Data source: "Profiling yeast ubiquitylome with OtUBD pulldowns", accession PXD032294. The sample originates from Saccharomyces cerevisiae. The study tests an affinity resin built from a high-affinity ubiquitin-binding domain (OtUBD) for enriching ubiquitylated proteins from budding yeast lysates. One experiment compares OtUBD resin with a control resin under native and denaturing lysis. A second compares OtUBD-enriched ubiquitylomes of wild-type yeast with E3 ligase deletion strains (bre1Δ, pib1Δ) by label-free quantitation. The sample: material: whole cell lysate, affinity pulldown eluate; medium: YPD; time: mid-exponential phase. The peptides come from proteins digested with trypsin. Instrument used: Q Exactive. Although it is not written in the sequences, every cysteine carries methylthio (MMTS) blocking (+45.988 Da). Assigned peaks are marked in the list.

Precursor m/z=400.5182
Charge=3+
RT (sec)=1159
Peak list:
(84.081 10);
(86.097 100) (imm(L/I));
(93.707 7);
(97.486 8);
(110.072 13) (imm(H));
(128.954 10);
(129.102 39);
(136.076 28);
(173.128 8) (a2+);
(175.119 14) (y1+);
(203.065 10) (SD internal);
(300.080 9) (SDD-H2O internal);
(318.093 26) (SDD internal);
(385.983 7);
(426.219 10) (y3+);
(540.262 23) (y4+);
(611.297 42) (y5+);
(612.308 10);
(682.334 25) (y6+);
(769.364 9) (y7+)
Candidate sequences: {"LSDDSAANNHR": "99%"}
Formula: C46H74N18O20 | Calculated monoisotopic mass: 1198.5327 Da | Share of listed intensity explained: 71% | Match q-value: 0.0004 | Observed mass: 1198.533 Da | Order taken from the database: L1-D4, N9-H10